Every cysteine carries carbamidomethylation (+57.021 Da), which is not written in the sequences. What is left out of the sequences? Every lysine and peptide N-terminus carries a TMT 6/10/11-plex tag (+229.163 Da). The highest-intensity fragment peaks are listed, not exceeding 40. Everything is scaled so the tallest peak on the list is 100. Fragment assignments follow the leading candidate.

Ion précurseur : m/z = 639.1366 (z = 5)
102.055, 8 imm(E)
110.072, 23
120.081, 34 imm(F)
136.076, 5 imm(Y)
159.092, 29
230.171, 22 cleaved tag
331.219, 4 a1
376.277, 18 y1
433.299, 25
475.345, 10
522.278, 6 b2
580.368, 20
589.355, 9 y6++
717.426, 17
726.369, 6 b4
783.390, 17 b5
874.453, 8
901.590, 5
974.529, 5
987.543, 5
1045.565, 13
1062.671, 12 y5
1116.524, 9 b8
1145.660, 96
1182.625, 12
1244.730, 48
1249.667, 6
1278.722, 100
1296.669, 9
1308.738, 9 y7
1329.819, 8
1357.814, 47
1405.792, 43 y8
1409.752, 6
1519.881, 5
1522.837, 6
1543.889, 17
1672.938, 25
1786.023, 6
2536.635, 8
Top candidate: EYFGGFGEVESIELPMDNKTNK 90%
Modifications: only the fixed ones
Precursor mass error: +0.0 ppm
Source protein: Heterogeneous nuclear ribonucleoprotein D0 (HNRNPD, Q14103)
Residues: 200-221
Protein's organism: Homo sapiens
Precursor neutral mass: 3190.647 Da

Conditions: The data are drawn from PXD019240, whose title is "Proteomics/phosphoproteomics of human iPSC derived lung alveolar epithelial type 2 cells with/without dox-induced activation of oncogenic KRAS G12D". Species: Homo sapiens. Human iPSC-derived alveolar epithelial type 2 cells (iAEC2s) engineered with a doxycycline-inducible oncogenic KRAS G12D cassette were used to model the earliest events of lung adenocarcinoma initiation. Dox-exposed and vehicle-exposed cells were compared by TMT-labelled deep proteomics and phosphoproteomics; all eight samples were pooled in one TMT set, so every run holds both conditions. Sample details: strain: iPSC line with NKX2-1 GFP and SFTPC tdTomato reporters; material: iPSC-derived alveolar epithelial type 2 cells; genotype: doxycycline-inducible KRAS G12D in AAVS1; extract: whole proteome; tmt mix: doxycycline vs vehicle. The proteins had been digested by trypsin. The mass spectrometer used for acquisition was Q Exactive HF-X. Charge deconvolution was applied to those fragments whose charge was readable.